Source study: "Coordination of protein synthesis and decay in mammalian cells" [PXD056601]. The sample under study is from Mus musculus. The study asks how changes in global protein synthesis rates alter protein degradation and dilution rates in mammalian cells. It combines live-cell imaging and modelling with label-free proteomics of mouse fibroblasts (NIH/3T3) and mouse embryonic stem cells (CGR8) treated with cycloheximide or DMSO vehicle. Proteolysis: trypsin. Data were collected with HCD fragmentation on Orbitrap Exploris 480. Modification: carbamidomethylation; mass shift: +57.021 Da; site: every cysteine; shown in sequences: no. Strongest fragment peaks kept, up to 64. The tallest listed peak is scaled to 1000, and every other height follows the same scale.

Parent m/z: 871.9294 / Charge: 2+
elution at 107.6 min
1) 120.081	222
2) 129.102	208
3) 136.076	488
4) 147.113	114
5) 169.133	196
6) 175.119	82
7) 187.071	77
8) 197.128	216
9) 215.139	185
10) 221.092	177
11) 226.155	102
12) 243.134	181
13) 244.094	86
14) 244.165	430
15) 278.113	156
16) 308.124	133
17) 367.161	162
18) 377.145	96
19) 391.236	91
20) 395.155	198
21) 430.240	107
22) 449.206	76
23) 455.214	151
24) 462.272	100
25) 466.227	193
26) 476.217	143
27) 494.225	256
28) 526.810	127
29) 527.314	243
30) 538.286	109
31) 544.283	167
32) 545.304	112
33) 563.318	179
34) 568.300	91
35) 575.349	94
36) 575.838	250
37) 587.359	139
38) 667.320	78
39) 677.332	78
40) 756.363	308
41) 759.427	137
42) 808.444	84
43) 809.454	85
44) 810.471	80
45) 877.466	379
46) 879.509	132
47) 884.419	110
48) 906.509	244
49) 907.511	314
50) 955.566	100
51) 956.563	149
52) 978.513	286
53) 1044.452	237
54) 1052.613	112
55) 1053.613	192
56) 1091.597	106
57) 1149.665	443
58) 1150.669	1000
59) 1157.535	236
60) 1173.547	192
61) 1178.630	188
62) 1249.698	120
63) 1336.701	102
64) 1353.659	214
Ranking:
  ELFPVLCQPDNPSAR: secure
Modifications: only the fixed ones
Calculated mass: 1741.8458 Da
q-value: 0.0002
Protein's organism: Mus musculus
Order not fixed by the main ion series: E1-L2, P4-V5, P9-D10, P12-A14
Marked peaks: 175.119 (y1); 430.240 (y4); 544.283 (y5); 756.363 (y7); 884.419 (y8); 1044.452 (y9); 1157.535 (y10); 1353.659 (y12); 677.332 (y12²⁺); 243.134 (b2); 215.139 (a2); 120.081 (imm(F))